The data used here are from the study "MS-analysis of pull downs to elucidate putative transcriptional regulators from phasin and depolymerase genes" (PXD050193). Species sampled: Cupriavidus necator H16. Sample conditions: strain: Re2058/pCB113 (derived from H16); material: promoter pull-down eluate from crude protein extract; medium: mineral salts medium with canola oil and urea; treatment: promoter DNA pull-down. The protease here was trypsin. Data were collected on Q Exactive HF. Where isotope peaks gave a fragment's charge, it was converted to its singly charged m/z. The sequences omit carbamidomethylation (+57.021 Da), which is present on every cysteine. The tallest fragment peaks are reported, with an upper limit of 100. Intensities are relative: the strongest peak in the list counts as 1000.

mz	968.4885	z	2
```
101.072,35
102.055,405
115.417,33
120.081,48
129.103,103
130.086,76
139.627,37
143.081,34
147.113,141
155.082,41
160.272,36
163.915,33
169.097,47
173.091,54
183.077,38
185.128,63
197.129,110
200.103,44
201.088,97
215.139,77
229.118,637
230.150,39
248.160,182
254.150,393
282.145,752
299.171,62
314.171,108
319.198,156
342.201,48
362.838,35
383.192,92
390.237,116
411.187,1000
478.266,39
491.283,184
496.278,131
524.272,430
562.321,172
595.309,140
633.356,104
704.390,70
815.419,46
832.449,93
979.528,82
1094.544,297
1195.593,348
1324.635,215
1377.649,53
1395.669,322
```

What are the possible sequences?
QAVEIAETN[Deamidated]FQAAATAATK
Est. probability: 99%

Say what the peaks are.
147.113 y1, 248.160 y2, 319.198 y3, 390.237 y4, 491.283 y5, 562.321 y6, 633.356 y7, 704.390 y8, 832.449 y9, 979.528 y10, 1094.544 y11, 1195.593 y12, 1324.635 y13, 1395.669 y14, 200.103 b2, 299.171 b3, 129.103 y1-H2O, 130.086 y1-NH3, 230.150 y2-H2O, 815.419 y9-NH3, 1377.649 y14-H2O, 183.077 b2-NH3, 282.145 b3-NH3, 411.187 b4-NH3, 524.272 b5-NH3, 595.309 b6-NH3, 101.072 a1, 143.081 int AA, 155.082 int AT-H2O, 173.091 int AT, 185.128 int IA, 201.088 int AE, 229.118 int VE, 314.171 int EIA, 342.201 int VEI, 102.055 immonium E, 120.081 immonium F

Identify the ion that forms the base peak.
Peak m/z 411.187 -> b4-NH3: the first 4 residues (QAVE), charge 1+ after loss of ammonia.

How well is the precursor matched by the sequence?
Theoretical m/z 968.4865; mass error +2.0 ppm.

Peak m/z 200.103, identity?
The signal at m/z 200.103 is annotated b2: the first 2 residues (QA), charge 1+.